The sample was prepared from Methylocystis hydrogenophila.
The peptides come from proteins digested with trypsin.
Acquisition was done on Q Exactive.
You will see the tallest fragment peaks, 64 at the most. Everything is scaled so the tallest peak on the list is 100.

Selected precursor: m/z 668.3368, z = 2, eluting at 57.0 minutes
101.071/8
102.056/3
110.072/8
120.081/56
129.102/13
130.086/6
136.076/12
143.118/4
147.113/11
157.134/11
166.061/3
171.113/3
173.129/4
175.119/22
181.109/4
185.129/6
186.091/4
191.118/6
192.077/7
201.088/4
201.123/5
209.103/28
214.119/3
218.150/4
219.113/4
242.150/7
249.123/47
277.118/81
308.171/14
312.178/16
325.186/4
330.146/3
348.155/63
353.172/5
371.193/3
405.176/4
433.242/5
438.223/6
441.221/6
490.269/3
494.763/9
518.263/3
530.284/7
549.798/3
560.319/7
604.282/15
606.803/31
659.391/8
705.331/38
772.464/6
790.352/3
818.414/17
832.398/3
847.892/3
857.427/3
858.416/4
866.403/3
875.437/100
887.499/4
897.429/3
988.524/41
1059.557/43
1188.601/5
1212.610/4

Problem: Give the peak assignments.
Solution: 175.119 y1, 312.178 y2, 441.221 y3, 604.282 y4, 705.331 y5, 353.172 y5^2, 818.414 y6, 875.437 y7, 438.223 y7^2, 988.524 y8, 494.763 y8^2, 1059.557 y9, 530.284 y9^2, 1188.601 y10, 277.118 b2, 348.155 b3, 518.263 b5, 857.427 y7-H2O, 858.416 y7-NH3, 330.146 b3-H2O, 249.123 a2, 490.269 a5, 143.118 int(LG-CO), 157.134 int(AL-CO), 171.113 int(LG), 185.129 int(AL), 201.088 int(Q(deam)A), 242.150 int(ALG), 371.193 int(Q(deam)ALG), 102.056 immonium E, 110.072 immonium H, 120.081 immonium F, 136.076 immonium Y

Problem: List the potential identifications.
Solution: {"FQ(deam)ALGLTYEHR": "high"}

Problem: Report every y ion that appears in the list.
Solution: y1, y2, y3, y4, y5, y6, y7, y8, y9 and y10.

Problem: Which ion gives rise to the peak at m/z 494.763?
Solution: The ion y8^2 accounts for m/z 494.763: the last 8 residues (LGLTYEHR), charge 2+.

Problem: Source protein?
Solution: Isocitrate dehydrogenase [NADP] (F7D13_02530, A0ABX6EDQ9, Methylocystis rosea), residues 237 to 247; the same sequence is also encoded elsewhere (other genes: 1).

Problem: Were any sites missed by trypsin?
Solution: The peptide contains none.